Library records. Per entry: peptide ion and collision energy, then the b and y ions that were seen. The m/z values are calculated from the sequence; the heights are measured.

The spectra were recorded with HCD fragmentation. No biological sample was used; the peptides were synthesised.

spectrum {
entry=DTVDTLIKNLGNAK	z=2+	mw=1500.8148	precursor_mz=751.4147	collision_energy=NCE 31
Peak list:
147.11 <20> y1
217.08 <64> b2
218.15 <26> y2
316.15 <31> b3
332.19 <15> y3
389.21 <35> y4
431.18 <16> b4
502.30 <13> y5
532.22 <44> b5
536.33 <53> y10++
593.84 <56> y11++
616.34 <61> y6
643.38 <45> y12++
645.31 <30> b6
693.90 <31> y13++
744.44 <100> y7
758.39 <12> b7
857.52 <79> y8
970.60 <38> y9
1071.65 <35> y10
1186.68 <50> y11
1285.75 <12> y12
}

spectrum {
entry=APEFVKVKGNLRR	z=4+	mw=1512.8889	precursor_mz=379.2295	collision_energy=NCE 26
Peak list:
169.10 <4> b2
175.12 <5> y1
281.52 <5> y7+++
308.19 <4> y5++
324.21 <3> y8+++
372.24 <17> y6++
406.26 <30> y10+++
421.77 <21> y7++
449.27 <49> y11+++
481.62 <100> y12+++
485.82 <21> y8++
535.35 <13> y9++
608.89 <19> y10++
673.41 <11> y11++
}

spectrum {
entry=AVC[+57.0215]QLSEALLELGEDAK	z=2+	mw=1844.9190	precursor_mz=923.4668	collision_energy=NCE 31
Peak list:
147.11 <11> y1
171.11 <20> b2
218.15 <28> y2
331.14 <43> b3
333.18 <21> y3
459.20 <29> b4
462.22 <15> y4
519.24 <76> y5
572.29 <30> b5
632.33 <71> y6
659.32 <3> b6
758.40 <2> y14++
761.37 <59> y7
788.36 <2> b7
859.40 <7> b8
874.45 <60> y8
972.48 <10> b9
987.54 <43> y9
1058.57 <56> y10
1187.62 <28> y11
1214.61 <2> b11
1274.65 <100> y12
1387.73 <38> y13
1515.79 <8> y14
}

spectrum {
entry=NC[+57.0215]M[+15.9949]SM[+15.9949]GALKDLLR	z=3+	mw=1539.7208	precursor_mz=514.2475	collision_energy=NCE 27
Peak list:
175.12 <20> y1
275.08 <27> b2
288.20 <7> y2
379.25 <7> y6++
401.29 <20> y3
443.28 <13> y8++
516.31 <20> y4
516.80 <20> y9++
560.31 <87> y10++
633.83 <100> y11++
644.41 <7> y5
713.85 <27> y12++
}

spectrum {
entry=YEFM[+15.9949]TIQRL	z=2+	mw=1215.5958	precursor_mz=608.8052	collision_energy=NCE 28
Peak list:
288.20 <21> y2
293.11 <85> b2
389.22 <4> y6++
416.26 <36> y3
440.18 <18> b3
462.75 <51> y7++
527.27 <2> y8++
529.35 <28> y4
543.26 <8> b8++
587.22 <8> b4
630.39 <84> y5
688.26 <4> b5
777.43 <47> y6
801.35 <2> b6
924.50 <100> y7
1053.54 <21> y8
}